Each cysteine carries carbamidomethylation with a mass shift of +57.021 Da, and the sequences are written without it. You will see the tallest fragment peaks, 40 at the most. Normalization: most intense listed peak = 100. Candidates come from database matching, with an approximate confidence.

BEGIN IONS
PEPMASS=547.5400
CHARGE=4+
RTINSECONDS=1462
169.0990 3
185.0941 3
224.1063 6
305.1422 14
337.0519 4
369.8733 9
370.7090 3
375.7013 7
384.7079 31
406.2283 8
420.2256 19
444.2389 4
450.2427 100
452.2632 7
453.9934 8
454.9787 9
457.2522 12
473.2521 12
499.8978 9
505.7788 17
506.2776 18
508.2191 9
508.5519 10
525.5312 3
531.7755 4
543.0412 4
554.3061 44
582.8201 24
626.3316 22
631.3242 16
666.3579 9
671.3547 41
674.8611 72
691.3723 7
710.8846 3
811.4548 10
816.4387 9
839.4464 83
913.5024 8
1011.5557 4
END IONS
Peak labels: 816.44 = y9; 913.50 = y10; 457.25 = y10 2+; 505.78 = y11 2+; 554.31 = y12 2+; 369.87 = y12 3+; 582.82 = y13 2+; 626.33 = y14 2+; 674.86 = y15 2+; 450.24 = y15 3+; 506.28 = y17 3+; 671.35 = b7; 384.71 = b8 2+; 839.45 = b9; 420.23 = b9 2+; 375.70 = b8-H2O 2+; 531.78 = b12-H2O 2+; 811.45 = a9; 543.04 = precursor-H2O 4+; 169.10 = int AP; 185.09 = int PS
Potential peptides: {"TIRGDGAPAPSGPPPPGSGRASGK": "probable, 90%"}
Molecular formula: C92H151N31O31
Calculated monoisotopic mass: 2186.1192 Da
Mass error: +5.3 ppm

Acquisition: Taxon: Homo sapiens. Ions fragmented via HCD.